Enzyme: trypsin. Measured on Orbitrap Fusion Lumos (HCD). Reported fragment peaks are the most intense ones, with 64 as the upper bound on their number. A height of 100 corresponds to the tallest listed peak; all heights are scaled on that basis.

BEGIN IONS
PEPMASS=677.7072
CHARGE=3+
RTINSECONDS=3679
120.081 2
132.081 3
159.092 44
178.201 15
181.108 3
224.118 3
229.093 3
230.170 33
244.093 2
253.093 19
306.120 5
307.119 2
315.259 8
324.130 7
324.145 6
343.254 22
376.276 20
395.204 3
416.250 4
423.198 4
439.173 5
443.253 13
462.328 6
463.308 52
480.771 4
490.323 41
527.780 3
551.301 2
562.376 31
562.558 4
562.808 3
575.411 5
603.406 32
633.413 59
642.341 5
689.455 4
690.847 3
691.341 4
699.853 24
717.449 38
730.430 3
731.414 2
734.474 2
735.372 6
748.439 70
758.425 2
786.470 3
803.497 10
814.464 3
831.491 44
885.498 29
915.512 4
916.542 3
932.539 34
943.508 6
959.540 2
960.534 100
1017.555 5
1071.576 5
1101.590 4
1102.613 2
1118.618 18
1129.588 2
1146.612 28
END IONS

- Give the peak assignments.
  376.276	y1
463.308	y2
562.376	y3
633.413	y4
748.439	y5
885.498	y6
443.253	y6^2
1071.576	y7
343.254	b1
490.323	b2
603.406	b3
717.449	b4
831.491	b5
960.534	b6
1146.612	b7
642.341	b8^2
699.853	b9^2
735.372	b10^2
730.430	y5-H2O
731.414	y5-NH3
527.780	y7-NH3^2
814.464	b5-NH3
943.508	b6-NH3
1129.588	b7-NH3
690.847	b9-H2O^2
691.341	b9-NH3^2
315.259	a1
462.328	a2
575.411	a3
689.455	a4
803.497	a5
932.539	a6
1118.618	a7
229.093	internal NN
244.093	internal NE
253.093	internal HD
324.130	internal HDA
324.145	internal WH
423.198	internal HDAV
439.173	internal WHD
120.081	F immonium
159.092	W immonium
230.170	intact tag

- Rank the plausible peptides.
  (tmt)-LFINNEWHDAVSK(tmt)
Estimated confidence: 99%

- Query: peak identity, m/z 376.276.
  It is y1 at m/z 376.276: the last residue (K), charge 1+.